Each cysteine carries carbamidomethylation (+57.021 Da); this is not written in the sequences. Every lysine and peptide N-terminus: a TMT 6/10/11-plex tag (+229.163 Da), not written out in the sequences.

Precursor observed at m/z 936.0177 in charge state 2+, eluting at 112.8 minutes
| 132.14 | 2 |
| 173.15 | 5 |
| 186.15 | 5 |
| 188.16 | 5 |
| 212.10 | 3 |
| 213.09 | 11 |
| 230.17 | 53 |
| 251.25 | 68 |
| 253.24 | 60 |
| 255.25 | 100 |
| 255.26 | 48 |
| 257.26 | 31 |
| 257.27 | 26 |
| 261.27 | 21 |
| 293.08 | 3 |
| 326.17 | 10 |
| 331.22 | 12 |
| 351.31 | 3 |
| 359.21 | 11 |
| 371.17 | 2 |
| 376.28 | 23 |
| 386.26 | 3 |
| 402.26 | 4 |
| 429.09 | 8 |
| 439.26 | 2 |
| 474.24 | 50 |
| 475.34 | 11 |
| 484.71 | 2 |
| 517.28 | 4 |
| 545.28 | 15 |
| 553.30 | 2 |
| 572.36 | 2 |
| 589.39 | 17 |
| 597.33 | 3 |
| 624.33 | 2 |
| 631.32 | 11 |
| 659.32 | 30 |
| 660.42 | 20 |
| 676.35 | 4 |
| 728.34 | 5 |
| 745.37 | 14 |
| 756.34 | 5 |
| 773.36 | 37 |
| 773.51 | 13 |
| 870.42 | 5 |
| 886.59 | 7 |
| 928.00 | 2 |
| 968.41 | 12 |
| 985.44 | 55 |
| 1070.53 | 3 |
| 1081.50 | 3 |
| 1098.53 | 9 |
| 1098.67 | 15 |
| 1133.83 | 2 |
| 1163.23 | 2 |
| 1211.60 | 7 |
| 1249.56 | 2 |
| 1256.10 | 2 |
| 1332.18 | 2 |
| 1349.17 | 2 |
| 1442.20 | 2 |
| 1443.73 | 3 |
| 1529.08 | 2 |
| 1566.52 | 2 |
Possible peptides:
1. EDANNPDILANVK (confident)
PTMs: only the fixed ones
Monoisotopic mass: 1870.0202 Da
Matched intensity: 50%
Bond coverage: 12 of 12
Source protein: RRM domain-containing protein (A0A3Q2DX40)
Organism: Cyprinodon variegatus
Measured neutral mass: 1870.021 Da
Order not fixed by the main ion series: none
Annotated peaks: 985.44 is b7, 230.17 is whole tag, 474.24 is b2, 773.36 is b5, 659.32 is b4, 376.28 is y1, 660.42 is y4, 589.39 is y3, 545.28 is b3, 1098.67 is y8, 745.37 is a5, 773.51 is y5, 331.22 is a1, 968.41 is b7-17, 631.32 is a4, 475.34 is y2, 359.21 is b1, 326.17 is internal PDI, 1098.53 is b8, 886.59 is y6, 1211.60 is b9, 756.34 is b5-17, 870.42 is b6, 517.28 is a3, 1070.53 is a8, 1081.50 is b8-17, 439.26 is internal PDIL, 624.33 is internal PDILAN, 572.36 is y3-17

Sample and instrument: The sample comes from Cyprinodon variegatus. The enzyme used for digestion was trypsin. Instrument for these spectra: LTQ Orbitrap Elite.